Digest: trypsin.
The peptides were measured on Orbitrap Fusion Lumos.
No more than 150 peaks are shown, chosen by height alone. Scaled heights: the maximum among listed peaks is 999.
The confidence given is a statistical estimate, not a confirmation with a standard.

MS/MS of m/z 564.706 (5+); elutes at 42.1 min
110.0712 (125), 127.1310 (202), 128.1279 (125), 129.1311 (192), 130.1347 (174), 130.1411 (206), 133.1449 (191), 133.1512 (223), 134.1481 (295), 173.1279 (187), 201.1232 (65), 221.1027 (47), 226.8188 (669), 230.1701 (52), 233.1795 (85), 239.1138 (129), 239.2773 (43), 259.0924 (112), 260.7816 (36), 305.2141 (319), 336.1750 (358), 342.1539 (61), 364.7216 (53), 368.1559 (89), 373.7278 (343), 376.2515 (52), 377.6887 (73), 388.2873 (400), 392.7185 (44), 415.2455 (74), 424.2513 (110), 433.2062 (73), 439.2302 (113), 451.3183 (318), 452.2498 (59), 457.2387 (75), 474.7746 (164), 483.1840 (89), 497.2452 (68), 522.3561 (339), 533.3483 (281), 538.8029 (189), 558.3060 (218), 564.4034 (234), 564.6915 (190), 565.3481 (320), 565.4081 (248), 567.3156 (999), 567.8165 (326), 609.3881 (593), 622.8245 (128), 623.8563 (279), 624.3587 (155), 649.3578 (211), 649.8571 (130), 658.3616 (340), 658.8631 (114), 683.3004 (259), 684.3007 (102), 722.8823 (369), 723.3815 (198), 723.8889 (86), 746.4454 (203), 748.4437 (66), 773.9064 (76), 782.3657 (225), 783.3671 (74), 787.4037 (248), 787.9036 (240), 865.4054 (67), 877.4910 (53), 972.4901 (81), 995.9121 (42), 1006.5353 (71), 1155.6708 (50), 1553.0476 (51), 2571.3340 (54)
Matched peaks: y1 at 451.3183; y2 at 522.3561; y3 at 609.3881; y4 at 746.4454; y4 2+ at 373.7278; y5 2+ at 424.2513; y6 2+ at 474.7746; y8 2+ at 538.8029; y9 2+ at 567.3156; y10 2+ at 623.8563; b2 at 201.1232; b4 at 439.2302; b6 at 683.3004; b6 2+ at 342.1539; b7 at 782.3657; b9 2+ at 658.3616; b10 2+ at 722.8823; b11 2+ at 787.4037; y4-H2O 2+ at 364.7216; y5-H2O 2+ at 415.2455; y9-H2O 2+ at 558.3060; b8-H2O at 865.4054; b8-H2O 2+ at 433.2062; b9-H2O 2+ at 649.3578; a2 at 173.1279; internal-TH-H2O at 221.1027; internal-TH at 239.1138; internal-EE at 259.0924; internal-THE at 368.1559; internal-THED at 483.1840; Imm-H at 110.0712; cleaved tag at 305.2141; tag reporter at 127.1310; tag reporter at 128.1279; tag reporter at 129.1311; tag reporter at 130.1347; tag reporter at 130.1411; tag reporter at 133.1449; tag reporter at 133.1512; tag reporter at 134.1481; y9 2+ 13C at 567.8165; y10 2+ 13C at 624.3587; b9-H2O 2+ 13C at 649.8571; b9 2+ 13C at 658.8631; b6 13C at 684.3007; b10 2+ 13C at 723.3815; b10 2+ 13C2 at 723.8889; b7 13C at 783.3671; b11 2+ 13C at 787.9036
Leading candidate: TVTHEDVTK[TMTpro]EELGGATTHSAK[TMTpro] (0.99)
Share of listed intensity explained: 72%
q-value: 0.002
Residues the ladder does not order: T1-V2, T3-H4, E5-D6, T8-K9, G14-A15